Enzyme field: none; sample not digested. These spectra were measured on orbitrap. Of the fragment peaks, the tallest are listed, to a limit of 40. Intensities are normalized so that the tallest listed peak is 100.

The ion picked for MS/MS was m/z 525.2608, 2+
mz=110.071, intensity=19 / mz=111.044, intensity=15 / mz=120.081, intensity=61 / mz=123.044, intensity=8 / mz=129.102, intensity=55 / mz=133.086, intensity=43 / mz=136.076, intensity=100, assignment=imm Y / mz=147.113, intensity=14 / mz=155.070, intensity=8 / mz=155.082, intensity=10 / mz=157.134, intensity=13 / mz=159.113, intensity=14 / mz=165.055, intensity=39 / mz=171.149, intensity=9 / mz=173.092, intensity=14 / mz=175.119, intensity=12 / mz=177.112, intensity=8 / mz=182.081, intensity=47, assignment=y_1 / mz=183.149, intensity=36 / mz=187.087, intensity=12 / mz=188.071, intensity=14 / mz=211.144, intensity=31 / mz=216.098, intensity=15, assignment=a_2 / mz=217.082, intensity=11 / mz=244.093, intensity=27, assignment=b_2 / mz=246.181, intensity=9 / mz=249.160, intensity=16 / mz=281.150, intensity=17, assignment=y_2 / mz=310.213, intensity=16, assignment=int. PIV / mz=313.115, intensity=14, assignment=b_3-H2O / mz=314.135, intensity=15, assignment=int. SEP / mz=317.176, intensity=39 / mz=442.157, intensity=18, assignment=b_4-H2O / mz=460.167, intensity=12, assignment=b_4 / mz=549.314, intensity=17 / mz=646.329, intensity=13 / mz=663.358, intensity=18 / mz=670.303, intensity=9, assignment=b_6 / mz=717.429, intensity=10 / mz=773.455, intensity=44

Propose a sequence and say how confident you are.
1. NESEPIVVY | secure, 99%

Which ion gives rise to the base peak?
The peak at m/z 136.076 is assigned to imm Y, which represents the immonium ion of tyrosine.

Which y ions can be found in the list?
y1 and y2.

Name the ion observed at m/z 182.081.
The signal at m/z 182.081 corresponds to y_1, namely the last residue (Y), charge 1+.